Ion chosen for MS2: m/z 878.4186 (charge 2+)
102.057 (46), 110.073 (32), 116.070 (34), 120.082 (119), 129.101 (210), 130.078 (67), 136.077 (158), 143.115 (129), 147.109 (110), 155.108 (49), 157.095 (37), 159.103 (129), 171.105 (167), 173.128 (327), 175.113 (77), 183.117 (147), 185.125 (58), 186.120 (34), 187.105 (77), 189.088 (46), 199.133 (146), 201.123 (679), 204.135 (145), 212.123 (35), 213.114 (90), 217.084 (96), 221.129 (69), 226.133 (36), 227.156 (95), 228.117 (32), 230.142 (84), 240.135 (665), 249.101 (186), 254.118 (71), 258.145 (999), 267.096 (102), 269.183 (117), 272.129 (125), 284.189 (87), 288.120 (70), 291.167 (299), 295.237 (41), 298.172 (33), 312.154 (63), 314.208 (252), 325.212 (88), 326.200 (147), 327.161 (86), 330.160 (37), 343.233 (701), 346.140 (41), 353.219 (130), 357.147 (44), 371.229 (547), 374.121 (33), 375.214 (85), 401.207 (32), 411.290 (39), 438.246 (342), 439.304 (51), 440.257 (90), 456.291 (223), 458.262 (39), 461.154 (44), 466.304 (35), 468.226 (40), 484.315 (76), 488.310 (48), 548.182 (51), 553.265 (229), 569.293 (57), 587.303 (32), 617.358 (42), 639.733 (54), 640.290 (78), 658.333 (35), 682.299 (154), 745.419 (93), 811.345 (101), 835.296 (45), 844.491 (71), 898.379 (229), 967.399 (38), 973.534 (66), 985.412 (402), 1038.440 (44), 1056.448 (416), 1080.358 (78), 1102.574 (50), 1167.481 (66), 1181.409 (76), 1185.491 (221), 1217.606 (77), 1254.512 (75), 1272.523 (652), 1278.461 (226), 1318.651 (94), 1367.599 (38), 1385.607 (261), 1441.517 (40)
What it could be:
1) LSGLLSEASSEEDFSGK [secure]
Mods: none; Chemical formula: C74H118N18O31; Calculated monoisotopic mass: 1754.8210 Da; Precursor mass error: +0.9 ppm; Cleavages seen: 13 of 16; From protein: Neutral leucine aminopeptidase preprotein (LOC102595550, M1AD62); Protein positions: 69-85
Marked peaks: 258.15: b(3), 343.23: a(4), 201.12: b(2), 240.14: b(3)-H2O, 1272.52: y(12), 371.23: b(4), 1056.45: y(10), 985.41: y(9), 173.13: a(2), 291.17: y(3), 1385.61: y(13), 314.21: internal LLS, 553.27: y(5), 898.38: y(8), 1185.49: y(11), 129.10: y(1)-H2O, 682.30: y(6), 204.14: y(2), 353.22: b(4)-H2O, 120.08: F immonium, 811.35: y(7), 217.08: internal SE, 187.11: y(2)-NH3, 484.32: b(5), 1254.51: y(12)-H2O, 288.12: internal SEA, 1167.48: y(11)-H2O, 189.09: internal SE-CO, 1038.44: y(10)-H2O, 461.15: internal SEED, 1367.60: y(13)-H2O, 967.40: y(9)-H2O, 466.30: b(5)-H2O, 374.12: internal EED

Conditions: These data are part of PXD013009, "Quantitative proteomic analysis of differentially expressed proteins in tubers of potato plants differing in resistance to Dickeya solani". This sample is of Solanum tuberosum origin. Lyophilized tuber tissue solubilized in ammonium bicarbonate/SDS, acetone precipitated, Lys-C and trypsin digested; nanoACQUITY BEH C18 nano-LC (5-35% acetonitrile, 180 min) coupled to Q Exactive, data-dependent MS/MS. Conditions of this sample: material: tuber tissue. The digest was prepared with trypsin. Mass spectrometer used: Q Exactive.